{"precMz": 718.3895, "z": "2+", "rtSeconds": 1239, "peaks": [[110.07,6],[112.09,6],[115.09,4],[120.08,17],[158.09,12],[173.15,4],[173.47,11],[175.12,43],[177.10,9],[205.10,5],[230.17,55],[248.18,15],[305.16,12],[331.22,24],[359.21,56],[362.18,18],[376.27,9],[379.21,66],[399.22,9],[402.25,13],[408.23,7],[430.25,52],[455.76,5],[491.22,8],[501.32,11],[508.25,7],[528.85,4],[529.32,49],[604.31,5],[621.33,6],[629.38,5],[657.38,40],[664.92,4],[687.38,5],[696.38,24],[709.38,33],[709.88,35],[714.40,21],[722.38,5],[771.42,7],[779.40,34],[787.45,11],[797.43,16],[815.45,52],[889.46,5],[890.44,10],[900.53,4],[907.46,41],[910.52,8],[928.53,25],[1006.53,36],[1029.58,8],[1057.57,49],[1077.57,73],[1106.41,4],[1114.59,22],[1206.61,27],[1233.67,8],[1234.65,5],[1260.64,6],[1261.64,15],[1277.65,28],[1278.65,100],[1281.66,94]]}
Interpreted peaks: y1 (175.12); y3 (379.21); y4 (508.25); y5 (621.33); y6 (722.38); y7 (779.40); y8 (907.46); y9 (1006.53); y10 (1077.57); b1 (359.21); b2 (430.25); b3 (529.32); b4 (657.38); b5 (714.40); b6 (815.45); b7 (928.53); b8 (1057.57); b9 (1114.59); y1-17 (158.09); y2-17 (305.16); y3-17 (362.18); y4-17 (491.22); y5-17 (604.31); y8-18 (889.46); y8-17 (890.44); b6-18 (797.43); b7-18 (910.52); a1 (331.22); a2 (402.25); a3 (501.32); a4 (629.38); a6 (787.45); a7 (900.53); a8 (1029.58); parent-18^2 (709.38); parent-17^2 (709.88); internal GF-28 (177.10); internal GF (205.10); imm(R-17) (112.09); imm(F) (120.08); whole tag (230.17)
Best candidate: (+229.16)-EAVQGTLEGFR
Probability: 0.99
Other possibilities: none
Modified residues: a TMT 6/10/11-plex tag on the N-terminus
Intensity explained: 71%
Order taken from the database: none

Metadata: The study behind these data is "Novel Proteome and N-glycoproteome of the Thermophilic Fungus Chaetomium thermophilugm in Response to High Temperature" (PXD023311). Species sampled: Thermochaetoides thermophila. Sample conditions: strain: CGMCC 3.17990; material: mycelium; medium: CCM medium; time: 3 days growth; temperature: 30, 50 and 55 °C mixed in one TMT set; fraction: 16. Digestion protease: trypsin. The spectra come from Q Exactive Plus, and fragmentation was by HCD.